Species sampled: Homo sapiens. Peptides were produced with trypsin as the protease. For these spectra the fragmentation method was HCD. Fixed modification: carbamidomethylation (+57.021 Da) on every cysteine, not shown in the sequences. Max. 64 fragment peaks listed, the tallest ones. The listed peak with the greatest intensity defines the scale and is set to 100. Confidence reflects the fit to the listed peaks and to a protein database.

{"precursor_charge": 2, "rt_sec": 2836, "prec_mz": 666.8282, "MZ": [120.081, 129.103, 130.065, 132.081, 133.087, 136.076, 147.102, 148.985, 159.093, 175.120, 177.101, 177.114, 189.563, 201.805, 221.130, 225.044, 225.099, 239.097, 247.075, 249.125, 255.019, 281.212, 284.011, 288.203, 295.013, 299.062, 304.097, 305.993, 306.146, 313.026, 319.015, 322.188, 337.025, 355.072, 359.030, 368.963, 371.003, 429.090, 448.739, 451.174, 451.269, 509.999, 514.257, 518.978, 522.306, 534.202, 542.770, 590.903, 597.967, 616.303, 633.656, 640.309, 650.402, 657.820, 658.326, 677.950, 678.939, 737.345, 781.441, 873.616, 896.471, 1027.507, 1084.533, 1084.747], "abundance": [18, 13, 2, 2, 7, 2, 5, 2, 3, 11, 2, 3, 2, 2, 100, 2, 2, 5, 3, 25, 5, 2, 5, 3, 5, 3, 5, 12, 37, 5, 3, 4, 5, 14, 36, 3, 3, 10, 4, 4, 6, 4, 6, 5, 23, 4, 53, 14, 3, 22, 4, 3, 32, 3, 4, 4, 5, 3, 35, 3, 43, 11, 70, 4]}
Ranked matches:
- TFGMDMKAYLR: 0.99
Mods: none; Explained intensity: 70%; Bonds covered: 10 of 10; From protein: Regulator of G-protein signaling 1 (RGS1, Q08116); Location: 45-55; Neutral mass: 1331.642 Da; Order not fixed by the main ion series: none
Fragment assignments:
ion	m/z
immonium F	120.08
immonium Y	136.08
y1	175.12
a2	221.13
int(MD)	247.08
b2	249.13
y2	288.20
int(GMD)	304.10
b3	306.15
y7++	448.74
y3	451.27
y8++	514.26
y4	522.31
b5-H2O	534.20
y9++	542.77
y10++	616.30
y5	650.40
precursor-H2O++	657.82
precursor-H2O++ isotope	658.33
y6	781.44
y7	896.47
y8	1027.51
y9	1084.53